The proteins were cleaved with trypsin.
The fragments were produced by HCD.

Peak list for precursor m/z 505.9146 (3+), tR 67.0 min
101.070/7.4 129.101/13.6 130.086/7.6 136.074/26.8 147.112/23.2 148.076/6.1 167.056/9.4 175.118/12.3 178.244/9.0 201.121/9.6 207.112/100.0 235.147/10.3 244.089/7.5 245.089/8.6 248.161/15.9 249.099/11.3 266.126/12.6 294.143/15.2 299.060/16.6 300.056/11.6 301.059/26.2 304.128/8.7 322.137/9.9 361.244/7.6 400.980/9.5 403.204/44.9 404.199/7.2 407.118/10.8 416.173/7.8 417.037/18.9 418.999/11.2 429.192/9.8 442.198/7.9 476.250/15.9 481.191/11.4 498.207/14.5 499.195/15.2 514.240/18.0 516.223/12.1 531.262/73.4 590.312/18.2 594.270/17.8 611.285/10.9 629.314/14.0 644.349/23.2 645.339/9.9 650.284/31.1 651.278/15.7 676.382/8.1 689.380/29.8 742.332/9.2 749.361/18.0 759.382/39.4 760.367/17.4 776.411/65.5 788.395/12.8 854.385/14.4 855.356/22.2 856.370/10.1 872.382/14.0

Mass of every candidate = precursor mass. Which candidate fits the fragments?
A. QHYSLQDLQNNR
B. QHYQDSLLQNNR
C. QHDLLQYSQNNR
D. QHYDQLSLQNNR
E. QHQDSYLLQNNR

QHYSLQDLQNNR, choice A. Series b and y, matched ions: 10 for A, 7 for B, 4 for C, 7 for D and 6 for E.

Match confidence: confident, 99%
Fragment ions:
m/z 101.070: a1
m/z 136.074: immonium Y
m/z 175.118: y1
m/z 249.099: b2-NH3
m/z 266.126: b2
m/z 403.204: y3
m/z 429.192: b3
m/z 498.207: b4-H2O
m/z 499.195: b4-NH3
m/z 514.240: y4-NH3
m/z 516.223: b4
m/z 531.262: y4
m/z 611.285: b5-H2O
m/z 629.314: b5
m/z 644.349: y5
m/z 759.382: y6
m/z 854.385: b7-H2O
m/z 855.356: b7-NH3
m/z 872.382: b7